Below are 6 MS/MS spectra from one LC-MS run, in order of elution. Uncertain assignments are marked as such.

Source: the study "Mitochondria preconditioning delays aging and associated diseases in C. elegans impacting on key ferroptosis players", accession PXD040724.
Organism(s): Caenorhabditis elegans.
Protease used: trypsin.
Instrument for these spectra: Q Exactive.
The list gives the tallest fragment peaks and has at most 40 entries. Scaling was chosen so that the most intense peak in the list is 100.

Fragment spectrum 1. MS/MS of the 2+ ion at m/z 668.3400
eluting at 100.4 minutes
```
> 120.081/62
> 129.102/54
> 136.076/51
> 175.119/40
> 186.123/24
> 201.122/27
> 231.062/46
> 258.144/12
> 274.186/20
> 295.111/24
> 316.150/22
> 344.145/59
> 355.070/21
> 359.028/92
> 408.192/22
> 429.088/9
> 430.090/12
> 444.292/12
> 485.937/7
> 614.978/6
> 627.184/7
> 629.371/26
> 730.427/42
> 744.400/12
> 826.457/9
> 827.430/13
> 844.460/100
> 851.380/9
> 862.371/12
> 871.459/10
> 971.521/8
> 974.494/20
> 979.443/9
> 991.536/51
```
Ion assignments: no ion series assigned
Match: unknown

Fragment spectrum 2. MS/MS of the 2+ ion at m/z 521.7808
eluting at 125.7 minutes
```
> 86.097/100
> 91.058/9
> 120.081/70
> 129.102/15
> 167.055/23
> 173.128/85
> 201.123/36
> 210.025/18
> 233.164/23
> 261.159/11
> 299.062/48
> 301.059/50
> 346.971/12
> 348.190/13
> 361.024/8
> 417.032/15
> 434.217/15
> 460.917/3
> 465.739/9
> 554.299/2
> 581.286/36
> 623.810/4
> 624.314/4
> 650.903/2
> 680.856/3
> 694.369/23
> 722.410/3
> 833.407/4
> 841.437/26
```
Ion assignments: y3 at 434.217 | y4 at 581.286 | y5 at 694.369 | y6 at 841.437 | b2 at 201.123 | b3 at 348.190 | a2 at 173.128 | internal-LF-CO at 233.164 | internal-LF at 261.159 | immonium L/I at 86.097 | immonium F at 120.081
Match: SLFLFVC[Carbamidomethyl]R picked at isotope +1
Confidence: 45%
Other candidates: KYTELFNK, probability 10%
The evidence is split between these peptides.

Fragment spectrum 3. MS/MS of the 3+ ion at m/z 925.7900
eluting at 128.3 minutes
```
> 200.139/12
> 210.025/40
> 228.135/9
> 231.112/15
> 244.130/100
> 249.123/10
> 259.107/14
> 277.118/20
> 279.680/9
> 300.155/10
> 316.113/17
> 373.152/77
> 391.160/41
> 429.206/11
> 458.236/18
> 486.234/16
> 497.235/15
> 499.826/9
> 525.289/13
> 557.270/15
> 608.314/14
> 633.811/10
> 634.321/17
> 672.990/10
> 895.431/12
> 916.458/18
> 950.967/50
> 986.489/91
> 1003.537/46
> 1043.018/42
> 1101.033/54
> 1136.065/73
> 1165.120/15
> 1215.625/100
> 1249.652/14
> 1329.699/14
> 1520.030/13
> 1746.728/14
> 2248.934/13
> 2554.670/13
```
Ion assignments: no ion series assigned
Match: not identified

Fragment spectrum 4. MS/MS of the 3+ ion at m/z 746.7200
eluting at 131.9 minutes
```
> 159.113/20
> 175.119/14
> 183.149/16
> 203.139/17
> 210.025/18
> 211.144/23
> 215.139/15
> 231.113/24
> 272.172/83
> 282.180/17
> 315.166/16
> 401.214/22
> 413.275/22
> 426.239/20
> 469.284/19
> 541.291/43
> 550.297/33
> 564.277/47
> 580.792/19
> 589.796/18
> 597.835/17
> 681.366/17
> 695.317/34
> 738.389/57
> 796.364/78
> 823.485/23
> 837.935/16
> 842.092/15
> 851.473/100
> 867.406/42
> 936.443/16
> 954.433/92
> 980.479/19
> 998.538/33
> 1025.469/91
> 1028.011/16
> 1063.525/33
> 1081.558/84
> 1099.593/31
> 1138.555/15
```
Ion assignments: no ion series assigned
Match: no peptide assigned

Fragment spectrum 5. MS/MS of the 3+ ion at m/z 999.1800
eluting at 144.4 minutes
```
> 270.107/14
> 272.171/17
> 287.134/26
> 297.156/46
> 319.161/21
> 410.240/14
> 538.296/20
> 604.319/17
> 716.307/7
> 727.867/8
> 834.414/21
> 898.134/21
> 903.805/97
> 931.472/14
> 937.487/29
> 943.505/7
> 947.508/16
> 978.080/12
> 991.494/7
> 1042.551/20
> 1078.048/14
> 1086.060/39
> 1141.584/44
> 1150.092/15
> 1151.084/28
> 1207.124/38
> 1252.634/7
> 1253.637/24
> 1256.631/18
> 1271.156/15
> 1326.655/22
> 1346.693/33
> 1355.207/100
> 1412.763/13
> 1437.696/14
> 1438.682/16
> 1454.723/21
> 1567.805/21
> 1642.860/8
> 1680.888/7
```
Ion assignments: no ion series assigned
Match: unknown

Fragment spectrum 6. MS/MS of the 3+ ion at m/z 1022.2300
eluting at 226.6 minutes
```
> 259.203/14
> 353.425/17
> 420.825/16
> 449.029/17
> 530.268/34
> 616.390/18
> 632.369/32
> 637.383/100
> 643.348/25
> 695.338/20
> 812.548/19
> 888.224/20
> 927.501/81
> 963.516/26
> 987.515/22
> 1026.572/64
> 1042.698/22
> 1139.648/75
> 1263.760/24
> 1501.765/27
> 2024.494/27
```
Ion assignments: no ion series assigned
Match: no reliable match